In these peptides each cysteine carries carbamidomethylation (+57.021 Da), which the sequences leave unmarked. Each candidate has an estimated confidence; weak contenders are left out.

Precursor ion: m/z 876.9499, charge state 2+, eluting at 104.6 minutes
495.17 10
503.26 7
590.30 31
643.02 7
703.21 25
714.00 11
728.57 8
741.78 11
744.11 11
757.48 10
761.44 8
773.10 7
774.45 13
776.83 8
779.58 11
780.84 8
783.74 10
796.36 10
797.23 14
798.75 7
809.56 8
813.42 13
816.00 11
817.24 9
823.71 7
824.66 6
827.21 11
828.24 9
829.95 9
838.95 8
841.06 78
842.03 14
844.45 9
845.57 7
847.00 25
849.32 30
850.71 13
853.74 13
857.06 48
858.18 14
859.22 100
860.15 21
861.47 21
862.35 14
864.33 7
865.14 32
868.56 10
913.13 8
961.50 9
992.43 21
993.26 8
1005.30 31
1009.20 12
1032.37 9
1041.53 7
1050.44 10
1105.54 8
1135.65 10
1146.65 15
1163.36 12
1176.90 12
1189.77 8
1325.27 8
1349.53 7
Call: GLAYNEIMSALSNTLR
Confidence in the match: good
Could also be: none in contention
PTMs: none
Precursor error: -1.4 ppm
Matched intensity: 22%
Backbone bonds with an ion: 7 of 15
Measured neutral mass: 1751.885 Da
Residues the ladder does not order: G1-E6, N13-R16
Peak identities: 503.26: y(4), 590.30: y(5), 703.21: y(6), 774.45: y(7), 861.47: y(8), 992.43: y(9), 1105.54: y(10), 761.44: b(7), 1050.44: b(10), 1163.36: b(11), 844.45: y(8)-NH3, 961.50: b(9)-H2O, 1032.37: b(10)-H2O, 864.33: a(8), 862.35: y(8) 13C, 993.26: y(9) 13C

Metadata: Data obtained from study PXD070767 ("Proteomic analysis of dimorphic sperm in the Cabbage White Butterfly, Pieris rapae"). The sample was prepared from Pieris rapae rapae. Experimental condition: health: wild-caught adult male. Cleaved with trypsin. These are CID spectra acquired on Orbitrap Fusion Lumos. MS2 resolution: low (0.5 m/z tolerance).